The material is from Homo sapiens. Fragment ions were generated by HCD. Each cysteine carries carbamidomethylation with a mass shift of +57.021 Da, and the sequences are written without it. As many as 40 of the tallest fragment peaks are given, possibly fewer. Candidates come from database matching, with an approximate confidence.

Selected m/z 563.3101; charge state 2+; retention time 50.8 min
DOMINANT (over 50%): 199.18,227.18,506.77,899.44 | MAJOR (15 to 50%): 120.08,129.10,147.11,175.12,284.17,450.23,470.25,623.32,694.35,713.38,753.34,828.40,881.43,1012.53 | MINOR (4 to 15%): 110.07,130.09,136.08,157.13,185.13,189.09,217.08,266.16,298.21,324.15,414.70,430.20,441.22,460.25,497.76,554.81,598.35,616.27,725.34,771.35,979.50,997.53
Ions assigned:
- 147.11: y1 +K
- 284.17: y2 +H
- 470.25: y3 +W
- 598.35: y4 +K
- 713.38: y5 +D
- 828.40: y6 +D
- 414.70: y6^2
- 899.44: y7 +A
- 450.23: y7^2
- 1012.53: y8 +L
- 506.77: y8^2
- 227.18: b2 +IL
- 298.21: b3 +A
- 979.50: b8
- 129.10: y1-18
- 130.09: y1-17
- 266.16: y2-18
- 881.43: y7-18
- 441.22: y7-18^2
- 497.76: y8-18^2
- 199.18: a2
- 157.13: internal LA-28
- 185.13: internal LA
- 324.15: internal WH
- 430.20: internal ADDK
- 110.07: immonium H
Peptide call: ILADDKWHK - almost certain
Mods: none; Chemical formula: C52H80N14O14; Intensity explained: 80%; Organism: Homo sapiens; Neutral mass: 1124.606 Da; Order not fixed by the main ion series: none